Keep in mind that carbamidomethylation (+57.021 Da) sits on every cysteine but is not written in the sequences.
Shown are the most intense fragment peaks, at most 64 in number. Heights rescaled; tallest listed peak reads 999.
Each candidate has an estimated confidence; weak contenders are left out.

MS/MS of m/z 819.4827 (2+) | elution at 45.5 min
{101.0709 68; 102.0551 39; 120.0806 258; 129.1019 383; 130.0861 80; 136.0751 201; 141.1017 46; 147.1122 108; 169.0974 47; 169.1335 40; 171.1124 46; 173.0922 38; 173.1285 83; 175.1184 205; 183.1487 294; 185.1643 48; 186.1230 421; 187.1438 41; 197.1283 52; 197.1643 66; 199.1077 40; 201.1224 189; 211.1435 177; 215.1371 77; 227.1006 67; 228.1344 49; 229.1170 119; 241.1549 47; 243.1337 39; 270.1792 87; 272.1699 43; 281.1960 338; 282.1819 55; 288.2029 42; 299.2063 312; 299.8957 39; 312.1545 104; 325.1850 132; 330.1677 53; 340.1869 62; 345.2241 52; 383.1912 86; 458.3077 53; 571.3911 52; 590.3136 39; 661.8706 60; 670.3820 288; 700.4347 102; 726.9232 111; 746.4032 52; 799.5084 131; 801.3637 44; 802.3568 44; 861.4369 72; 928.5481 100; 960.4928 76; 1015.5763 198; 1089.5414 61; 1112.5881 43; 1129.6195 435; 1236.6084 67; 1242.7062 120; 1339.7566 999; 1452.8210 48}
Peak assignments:
175.12: y1 +R
288.20: y2 +I
345.22: y3 +G
458.31: y4 +L
571.39: y5 +I
700.43: y6 +E
799.51: y7 +V
928.55: y8 +E
1015.58: y9 +S
1129.62: y10 +N
1242.71: y11 +I
1339.76: y12 +P
670.38: y12(2+)
726.92: y13(2+) +L
186.12: b2 +GK
299.21: b3 +L
1112.59: y10-NH3
661.87: y12-NH3(2+)
169.10: b2-NH3
281.20: b3-H2O
282.18: b3-NH3
171.11: LG internal
183.15: LP-CO internal
201.12: EV-CO internal
211.14: LP internal
215.14: EI-CO internal
228.13: IN internal
229.12: EV internal
243.13: EI internal
325.19: PIN internal
102.06: Imm-E
Proposed sequence: GKLPINSEVEILGIR
Confidence: 99%
Other possibilities: n/a
Mods: none
Calculated monoisotopic mass: 1636.9512 Da
Precursor error: -0.2 ppm
Intensity explained: 67%
Bonds covered: 13 of 14
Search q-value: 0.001
Stretches of unproven order: G1-K2

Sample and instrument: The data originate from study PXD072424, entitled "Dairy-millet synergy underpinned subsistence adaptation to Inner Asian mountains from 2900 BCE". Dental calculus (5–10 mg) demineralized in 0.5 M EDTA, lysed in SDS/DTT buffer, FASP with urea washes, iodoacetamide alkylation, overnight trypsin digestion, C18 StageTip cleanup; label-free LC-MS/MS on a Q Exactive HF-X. The sample: organism: Homo sapiens; material: dental calculus; extract: EDTA demineralization, FASP tryptic digest. Proteins were proteolysed with trypsin.